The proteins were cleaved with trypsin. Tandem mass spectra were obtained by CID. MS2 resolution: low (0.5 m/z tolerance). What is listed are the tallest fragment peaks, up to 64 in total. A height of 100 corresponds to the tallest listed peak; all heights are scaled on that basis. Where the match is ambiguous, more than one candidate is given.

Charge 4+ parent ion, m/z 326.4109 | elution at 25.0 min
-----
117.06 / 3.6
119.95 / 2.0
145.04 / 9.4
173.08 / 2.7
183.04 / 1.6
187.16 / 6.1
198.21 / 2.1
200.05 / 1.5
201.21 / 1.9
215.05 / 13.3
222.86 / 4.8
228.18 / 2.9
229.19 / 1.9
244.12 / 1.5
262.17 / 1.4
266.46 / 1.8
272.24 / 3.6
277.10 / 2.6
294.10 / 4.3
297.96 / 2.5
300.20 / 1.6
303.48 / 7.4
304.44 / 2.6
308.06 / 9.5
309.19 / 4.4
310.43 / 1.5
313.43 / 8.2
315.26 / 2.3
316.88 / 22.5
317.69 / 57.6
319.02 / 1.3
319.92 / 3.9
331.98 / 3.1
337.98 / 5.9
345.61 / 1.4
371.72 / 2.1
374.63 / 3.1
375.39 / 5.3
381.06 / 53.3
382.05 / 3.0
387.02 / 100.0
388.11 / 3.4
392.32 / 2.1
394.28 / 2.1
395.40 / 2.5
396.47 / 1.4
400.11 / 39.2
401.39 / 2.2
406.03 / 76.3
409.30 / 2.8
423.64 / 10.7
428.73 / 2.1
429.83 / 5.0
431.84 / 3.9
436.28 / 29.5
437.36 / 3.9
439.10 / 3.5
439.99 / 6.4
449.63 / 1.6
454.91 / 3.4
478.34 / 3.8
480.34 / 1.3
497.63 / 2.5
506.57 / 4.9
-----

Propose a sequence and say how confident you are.
SGFNHVEHTFK
Posterior probability: 95%
Next best: none

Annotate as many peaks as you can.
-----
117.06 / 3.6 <?>
119.95 / 2.0 <Imm-F>
145.04 / 9.4 <b2>
173.08 / 2.7 <?>
183.04 / 1.6 <?>
187.16 / 6.1 <?>
198.21 / 2.1 <?>
200.05 / 1.5 <?>
201.21 / 1.9 <?>
215.05 / 13.3 <?>
222.86 / 4.8 <?>
228.18 / 2.9 <?>
229.19 / 1.9 <?>
244.12 / 1.5 <?>
262.17 / 1.4 <?>
266.46 / 1.8 <?>
272.24 / 3.6 <?>
277.10 / 2.6 <?>
294.10 / 4.3 <y2>
297.96 / 2.5 <?>
300.20 / 1.6 <?>
303.48 / 7.4 <?>
304.44 / 2.6 <?>
308.06 / 9.5 <?>
309.19 / 4.4 <?>
310.43 / 1.5 <?>
313.43 / 8.2 <?>
315.26 / 2.3 <?>
316.88 / 22.5 <?>
317.69 / 57.6 <?>
319.02 / 1.3 <?>
319.92 / 3.9 <?>
331.98 / 3.1 <?>
337.98 / 5.9 <?>
345.61 / 1.4 <?>
371.72 / 2.1 <?>
374.63 / 3.1 <?>
375.39 / 5.3 <?>
381.06 / 53.3 <y6(2+)>
382.05 / 3.0 <?>
387.02 / 100.0 <y9(3+)>
388.11 / 3.4 <?>
392.32 / 2.1 <?>
394.28 / 2.1 <?>
395.40 / 2.5 <?>
396.47 / 1.4 <?>
400.11 / 39.2 <?>
401.39 / 2.2 <?>
406.03 / 76.3 <b4 or y10(3+)>
409.30 / 2.8 <?>
423.64 / 10.7 <?>
428.73 / 2.1 <?>
429.83 / 5.0 <?>
431.84 / 3.9 <?>
436.28 / 29.5 <?>
437.36 / 3.9 <?>
439.10 / 3.5 <?>
439.99 / 6.4 <?>
449.63 / 1.6 <?>
454.91 / 3.4 <?>
478.34 / 3.8 <?>
480.34 / 1.3 <?>
497.63 / 2.5 <?>
506.57 / 4.9 <?>
-----

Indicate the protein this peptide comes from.
Villin-1 (CGI_10025594, K1RGK4), residues 124 to 134; the same sequence is also encoded elsewhere (other genes: 1).

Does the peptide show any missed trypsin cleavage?
None were missed.

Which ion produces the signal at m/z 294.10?
m/z 294.10: y2, the last 2 residues (FK), charge 1+.